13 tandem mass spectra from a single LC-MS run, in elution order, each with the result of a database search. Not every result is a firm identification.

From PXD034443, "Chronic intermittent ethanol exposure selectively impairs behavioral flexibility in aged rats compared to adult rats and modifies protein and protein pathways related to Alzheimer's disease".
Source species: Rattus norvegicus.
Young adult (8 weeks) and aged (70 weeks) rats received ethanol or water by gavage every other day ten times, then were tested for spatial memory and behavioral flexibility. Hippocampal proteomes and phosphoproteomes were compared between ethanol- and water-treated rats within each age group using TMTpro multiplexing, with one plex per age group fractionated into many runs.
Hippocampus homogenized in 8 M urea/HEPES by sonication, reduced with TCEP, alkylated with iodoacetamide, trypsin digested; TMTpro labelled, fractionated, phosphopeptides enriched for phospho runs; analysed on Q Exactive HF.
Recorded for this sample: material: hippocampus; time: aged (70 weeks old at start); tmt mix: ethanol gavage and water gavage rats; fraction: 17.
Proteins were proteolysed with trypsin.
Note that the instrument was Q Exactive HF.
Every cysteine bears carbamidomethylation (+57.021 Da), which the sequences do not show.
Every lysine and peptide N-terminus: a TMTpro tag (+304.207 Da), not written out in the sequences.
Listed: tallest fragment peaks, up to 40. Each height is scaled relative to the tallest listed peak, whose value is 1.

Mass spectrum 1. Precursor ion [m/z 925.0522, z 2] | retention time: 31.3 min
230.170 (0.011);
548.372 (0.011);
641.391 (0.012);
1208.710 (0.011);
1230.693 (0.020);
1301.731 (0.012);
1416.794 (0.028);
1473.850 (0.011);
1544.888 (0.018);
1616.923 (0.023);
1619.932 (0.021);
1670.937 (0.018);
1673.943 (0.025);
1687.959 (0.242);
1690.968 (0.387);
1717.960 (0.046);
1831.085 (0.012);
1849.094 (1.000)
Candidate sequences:
1. AAAKEEAPK with a sodium ion in place of a proton (+21.982 Da); the site is not settled	0.40
Peak assignments: 548.372 (y2) | 1230.693 (b6) | 1301.731 (b7) | 1473.850 (y8) | 1849.094 (prec)

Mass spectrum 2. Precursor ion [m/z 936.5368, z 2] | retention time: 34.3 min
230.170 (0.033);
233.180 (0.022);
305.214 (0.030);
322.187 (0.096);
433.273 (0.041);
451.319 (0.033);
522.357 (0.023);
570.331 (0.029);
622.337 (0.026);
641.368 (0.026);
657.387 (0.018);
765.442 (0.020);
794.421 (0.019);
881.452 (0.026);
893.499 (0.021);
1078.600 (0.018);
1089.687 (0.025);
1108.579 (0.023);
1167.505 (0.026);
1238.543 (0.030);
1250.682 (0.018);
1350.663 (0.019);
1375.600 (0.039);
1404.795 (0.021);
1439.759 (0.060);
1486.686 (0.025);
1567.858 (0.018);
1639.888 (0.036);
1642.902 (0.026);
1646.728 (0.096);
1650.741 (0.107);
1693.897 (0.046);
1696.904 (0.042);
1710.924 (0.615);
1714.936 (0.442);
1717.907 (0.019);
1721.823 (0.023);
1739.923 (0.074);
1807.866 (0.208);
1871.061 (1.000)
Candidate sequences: no confident match

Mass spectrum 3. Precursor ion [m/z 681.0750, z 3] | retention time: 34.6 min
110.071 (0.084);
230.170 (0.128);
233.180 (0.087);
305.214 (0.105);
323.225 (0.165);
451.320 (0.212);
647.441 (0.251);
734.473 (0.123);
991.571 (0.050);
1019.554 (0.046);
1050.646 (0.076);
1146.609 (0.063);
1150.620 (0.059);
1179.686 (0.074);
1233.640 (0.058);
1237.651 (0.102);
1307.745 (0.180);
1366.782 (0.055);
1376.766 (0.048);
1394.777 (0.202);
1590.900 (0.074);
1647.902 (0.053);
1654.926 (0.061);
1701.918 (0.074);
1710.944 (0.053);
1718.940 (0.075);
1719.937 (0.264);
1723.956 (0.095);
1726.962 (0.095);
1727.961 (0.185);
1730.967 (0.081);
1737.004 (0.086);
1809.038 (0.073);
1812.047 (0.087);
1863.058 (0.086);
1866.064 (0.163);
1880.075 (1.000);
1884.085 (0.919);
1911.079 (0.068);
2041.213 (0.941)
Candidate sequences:
1. PSKEEQSPVK	0.99
Peak assignments: 305.214 (whole tag) | 451.320 (y1) | 647.441 (y3) | 734.473 (y4) | 991.571 (y6) | 1050.646 (b4) | 1179.686 (b5) | 1307.745 (b6) | 1366.782 (a7) | 1376.766 (b7-H2O) | 1394.777 (b7) | 1590.900 (b9) | 2041.213 (prec)

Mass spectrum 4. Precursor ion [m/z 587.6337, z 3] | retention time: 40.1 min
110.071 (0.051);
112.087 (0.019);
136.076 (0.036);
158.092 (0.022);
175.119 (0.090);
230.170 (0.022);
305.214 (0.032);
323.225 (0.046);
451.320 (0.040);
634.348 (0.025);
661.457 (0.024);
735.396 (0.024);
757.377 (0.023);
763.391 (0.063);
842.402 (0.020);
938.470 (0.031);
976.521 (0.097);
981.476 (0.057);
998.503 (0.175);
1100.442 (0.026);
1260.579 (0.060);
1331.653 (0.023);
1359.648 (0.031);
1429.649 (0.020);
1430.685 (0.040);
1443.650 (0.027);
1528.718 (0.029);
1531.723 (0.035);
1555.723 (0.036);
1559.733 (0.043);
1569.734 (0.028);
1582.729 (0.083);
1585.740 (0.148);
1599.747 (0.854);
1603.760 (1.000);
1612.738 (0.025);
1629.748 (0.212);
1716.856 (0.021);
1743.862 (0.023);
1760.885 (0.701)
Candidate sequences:
1. SQGGEPTYNVAVGR with a sodium ion in place of a proton (+21.982 Da) (unlocalised)	0.40
Peak assignments: 112.087 (R-NH3 immonium) | 136.076 (Y immonium) | 158.092 (y1-NH3) | 175.119 (y1) | 305.214 (whole tag) | 634.348 (b4) | 976.521 (y9) | 1260.579 (b9) | 1331.653 (a10) | 1359.648 (b10) | 1430.685 (b11) | 1760.885 (prec)

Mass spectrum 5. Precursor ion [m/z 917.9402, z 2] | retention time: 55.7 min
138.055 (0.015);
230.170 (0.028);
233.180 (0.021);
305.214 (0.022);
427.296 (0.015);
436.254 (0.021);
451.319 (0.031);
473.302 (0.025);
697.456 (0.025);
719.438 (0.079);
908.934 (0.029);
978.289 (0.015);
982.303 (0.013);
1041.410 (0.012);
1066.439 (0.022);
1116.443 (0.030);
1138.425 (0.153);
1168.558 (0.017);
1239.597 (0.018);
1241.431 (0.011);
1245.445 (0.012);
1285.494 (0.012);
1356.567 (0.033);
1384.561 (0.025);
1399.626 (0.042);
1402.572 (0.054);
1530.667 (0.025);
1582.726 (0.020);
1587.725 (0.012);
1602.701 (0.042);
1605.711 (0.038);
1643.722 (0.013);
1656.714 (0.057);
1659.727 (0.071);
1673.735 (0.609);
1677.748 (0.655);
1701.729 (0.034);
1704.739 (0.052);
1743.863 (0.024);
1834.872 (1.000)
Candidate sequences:
1. MCASSCDFVK with a sodium ion in place of a proton (+21.982 Da); the site is not settled	0.40
Peak assignments: 305.214 (whole tag) | 436.254 (b1) | 451.319 (y1) | 697.456 (y3) | 908.934 (prec-H2O++) | 1138.425 (b7) | 1168.558 (y7) | 1239.597 (y8) | 1285.494 (b8) | 1356.567 (a9) | 1384.561 (b9) | 1399.626 (y9) | 1834.872 (prec)

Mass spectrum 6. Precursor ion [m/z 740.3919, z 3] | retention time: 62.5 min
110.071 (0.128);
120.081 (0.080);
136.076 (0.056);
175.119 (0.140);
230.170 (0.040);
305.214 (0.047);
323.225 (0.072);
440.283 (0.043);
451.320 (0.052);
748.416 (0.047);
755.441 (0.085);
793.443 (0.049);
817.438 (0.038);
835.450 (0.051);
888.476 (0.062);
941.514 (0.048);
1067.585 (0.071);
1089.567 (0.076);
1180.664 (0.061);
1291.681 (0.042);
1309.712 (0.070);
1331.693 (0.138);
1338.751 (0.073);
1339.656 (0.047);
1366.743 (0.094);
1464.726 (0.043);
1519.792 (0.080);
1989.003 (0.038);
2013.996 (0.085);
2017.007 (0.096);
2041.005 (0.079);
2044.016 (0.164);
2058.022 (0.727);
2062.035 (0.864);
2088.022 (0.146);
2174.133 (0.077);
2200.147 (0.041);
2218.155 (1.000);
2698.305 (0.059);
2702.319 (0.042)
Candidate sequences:
1. GPSQVDLEGPGTPPTTLAR and a sodium ion in place of a proton (+21.982 Da), position not fixed by the fragments	0.40
Peak assignments: 175.119 (y1) | 305.214 (whole tag) | 755.441 (y7) | 888.476 (b6) | 1067.585 (y11) | 1331.693 (y13) | 1464.726 (b12)

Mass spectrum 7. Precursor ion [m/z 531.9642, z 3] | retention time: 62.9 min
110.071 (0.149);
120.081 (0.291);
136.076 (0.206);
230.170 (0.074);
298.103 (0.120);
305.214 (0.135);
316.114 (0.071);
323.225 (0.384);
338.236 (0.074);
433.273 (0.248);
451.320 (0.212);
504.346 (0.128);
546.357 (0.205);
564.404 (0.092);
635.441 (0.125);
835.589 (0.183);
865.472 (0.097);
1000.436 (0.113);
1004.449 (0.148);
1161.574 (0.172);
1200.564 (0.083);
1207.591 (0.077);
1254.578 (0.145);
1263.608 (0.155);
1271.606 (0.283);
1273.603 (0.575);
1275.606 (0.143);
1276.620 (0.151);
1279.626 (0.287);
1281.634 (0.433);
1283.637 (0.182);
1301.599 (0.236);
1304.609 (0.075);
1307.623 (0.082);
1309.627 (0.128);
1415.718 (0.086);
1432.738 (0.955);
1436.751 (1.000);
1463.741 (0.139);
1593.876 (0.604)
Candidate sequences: no peptide assigned

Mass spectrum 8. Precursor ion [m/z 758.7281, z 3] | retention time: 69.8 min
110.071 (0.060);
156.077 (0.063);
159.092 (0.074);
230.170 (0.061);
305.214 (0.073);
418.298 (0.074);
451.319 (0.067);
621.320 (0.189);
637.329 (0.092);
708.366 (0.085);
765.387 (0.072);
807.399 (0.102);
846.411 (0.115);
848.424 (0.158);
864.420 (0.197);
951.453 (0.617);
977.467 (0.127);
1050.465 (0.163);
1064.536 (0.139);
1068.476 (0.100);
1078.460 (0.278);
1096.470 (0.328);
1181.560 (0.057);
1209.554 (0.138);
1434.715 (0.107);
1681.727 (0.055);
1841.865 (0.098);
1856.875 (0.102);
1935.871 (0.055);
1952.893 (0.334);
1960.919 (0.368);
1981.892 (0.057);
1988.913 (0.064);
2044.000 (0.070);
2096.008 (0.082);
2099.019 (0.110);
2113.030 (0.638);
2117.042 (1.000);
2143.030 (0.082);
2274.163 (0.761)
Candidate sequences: no peptide assigned

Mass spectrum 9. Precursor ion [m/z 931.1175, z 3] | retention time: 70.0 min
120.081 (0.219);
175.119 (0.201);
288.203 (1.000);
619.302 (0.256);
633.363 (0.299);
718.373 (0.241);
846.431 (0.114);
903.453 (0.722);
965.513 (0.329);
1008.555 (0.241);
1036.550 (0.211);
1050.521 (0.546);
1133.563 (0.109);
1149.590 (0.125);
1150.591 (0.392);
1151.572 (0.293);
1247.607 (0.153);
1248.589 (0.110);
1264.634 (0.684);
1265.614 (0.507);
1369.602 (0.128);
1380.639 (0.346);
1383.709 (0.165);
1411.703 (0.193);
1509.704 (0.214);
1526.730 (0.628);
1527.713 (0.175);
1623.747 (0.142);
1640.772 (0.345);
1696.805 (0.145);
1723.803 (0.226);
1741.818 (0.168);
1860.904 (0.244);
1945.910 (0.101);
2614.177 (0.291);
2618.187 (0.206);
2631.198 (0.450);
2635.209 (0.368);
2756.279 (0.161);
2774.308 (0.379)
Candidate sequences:
1. RGDFANANNFDNTFGQVSEDLR	0.99
Peak assignments: 120.081 (F immonium) | 175.119 (y1) | 288.203 (y2) | 619.302 (y5) | 633.363 (b3) | 718.373 (y6) | 846.431 (y7) | 903.453 (y8) | 965.513 (b6) | 1008.555 (a7) | 1036.550 (b7) | 1050.521 (y9) | 1133.563 (b8-NH3) | 1150.591 (b8) | 1151.572 (y10) | 1247.607 (b9-NH3) | 1248.589 (y11-NH3) | 1264.634 (b9) | 1265.614 (y11) | 1380.639 (y12) | 1383.709 (a10) | 1411.703 (b10) | 1509.704 (b11-NH3) | 1526.730 (b11) | 1527.713 (y13) | 1623.747 (b12-NH3) | 1640.772 (b12) | 1723.803 (b13-H2O) | 1741.818 (b13) | 1945.910 (b15)

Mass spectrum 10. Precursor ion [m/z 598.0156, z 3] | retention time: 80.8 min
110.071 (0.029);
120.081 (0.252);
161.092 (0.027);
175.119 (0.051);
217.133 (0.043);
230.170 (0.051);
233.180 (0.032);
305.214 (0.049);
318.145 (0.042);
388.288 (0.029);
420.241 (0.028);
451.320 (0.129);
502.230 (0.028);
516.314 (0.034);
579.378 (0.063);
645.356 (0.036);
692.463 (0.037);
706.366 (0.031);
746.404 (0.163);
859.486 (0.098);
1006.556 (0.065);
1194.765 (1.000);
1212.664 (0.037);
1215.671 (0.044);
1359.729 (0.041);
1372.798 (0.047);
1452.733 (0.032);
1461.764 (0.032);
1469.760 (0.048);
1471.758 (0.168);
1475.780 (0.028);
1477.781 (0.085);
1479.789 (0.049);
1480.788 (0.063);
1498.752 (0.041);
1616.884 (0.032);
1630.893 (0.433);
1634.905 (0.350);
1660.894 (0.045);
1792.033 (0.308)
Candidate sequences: no reliable match

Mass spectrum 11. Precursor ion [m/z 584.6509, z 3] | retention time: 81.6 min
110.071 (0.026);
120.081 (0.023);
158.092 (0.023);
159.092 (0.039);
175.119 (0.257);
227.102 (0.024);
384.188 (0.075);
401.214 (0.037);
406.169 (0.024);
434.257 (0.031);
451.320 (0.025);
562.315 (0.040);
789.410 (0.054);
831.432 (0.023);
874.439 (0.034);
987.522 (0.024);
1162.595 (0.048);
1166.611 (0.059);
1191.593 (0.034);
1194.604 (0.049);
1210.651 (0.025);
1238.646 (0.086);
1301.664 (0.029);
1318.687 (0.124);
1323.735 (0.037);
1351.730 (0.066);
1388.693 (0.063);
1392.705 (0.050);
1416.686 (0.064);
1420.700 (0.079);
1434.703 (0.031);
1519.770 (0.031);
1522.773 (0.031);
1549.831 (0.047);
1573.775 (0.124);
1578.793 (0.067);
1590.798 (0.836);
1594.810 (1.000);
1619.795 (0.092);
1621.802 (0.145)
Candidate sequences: no peptide assigned

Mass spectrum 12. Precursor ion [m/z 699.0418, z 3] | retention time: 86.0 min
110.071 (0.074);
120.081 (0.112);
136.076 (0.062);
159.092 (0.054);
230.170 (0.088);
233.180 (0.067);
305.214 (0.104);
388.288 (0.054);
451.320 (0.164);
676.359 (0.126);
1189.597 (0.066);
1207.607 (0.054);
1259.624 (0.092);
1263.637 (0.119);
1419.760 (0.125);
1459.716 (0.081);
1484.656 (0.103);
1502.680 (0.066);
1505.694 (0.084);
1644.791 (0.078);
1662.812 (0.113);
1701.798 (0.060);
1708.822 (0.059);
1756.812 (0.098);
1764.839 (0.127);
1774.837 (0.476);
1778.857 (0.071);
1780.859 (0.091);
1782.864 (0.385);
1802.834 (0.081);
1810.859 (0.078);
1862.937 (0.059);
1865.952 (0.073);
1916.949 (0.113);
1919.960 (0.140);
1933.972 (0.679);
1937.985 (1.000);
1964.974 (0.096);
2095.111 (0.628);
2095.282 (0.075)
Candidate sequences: no reliable match

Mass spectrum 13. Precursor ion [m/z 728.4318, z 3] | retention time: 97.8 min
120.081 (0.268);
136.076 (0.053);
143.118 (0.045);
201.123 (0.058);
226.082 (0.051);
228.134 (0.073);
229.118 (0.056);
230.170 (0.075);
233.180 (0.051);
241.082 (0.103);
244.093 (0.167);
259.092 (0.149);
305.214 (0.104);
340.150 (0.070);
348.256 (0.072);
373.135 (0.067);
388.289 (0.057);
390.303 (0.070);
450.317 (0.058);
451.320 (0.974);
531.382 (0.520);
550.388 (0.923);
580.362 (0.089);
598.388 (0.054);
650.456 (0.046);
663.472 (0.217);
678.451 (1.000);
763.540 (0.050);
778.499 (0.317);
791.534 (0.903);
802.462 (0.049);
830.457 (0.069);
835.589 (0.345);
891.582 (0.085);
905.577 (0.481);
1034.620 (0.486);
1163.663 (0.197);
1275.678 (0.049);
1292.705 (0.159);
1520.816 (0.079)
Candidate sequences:
1. IIFLNEEELDIVK	0.99
Peak assignments: 120.081 (F immonium) | 201.123 (int(LD-CO)) | 226.082 (int(NE-H2O)) | 228.134 (int(LN)) | 229.118 (int(LD)) | 241.082 (int(EE-H2O)) | 244.093 (int(NE)) | 259.092 (int(EE)) | 305.214 (whole tag) | 373.135 (int(NEE)) | 390.303 (a1) | 451.320 (y1) | 531.382 (b2) | 550.388 (y2) | 650.456 (a3) | 663.472 (y3) | 678.451 (b3) | 763.540 (a4) | 778.499 (y4) | 791.534 (b4) | 891.582 (y5) | 905.577 (b5) | 1034.620 (b6) | 1163.663 (b7) | 1275.678 (b8-NH3) | 1292.705 (b8) | 1520.816 (b10)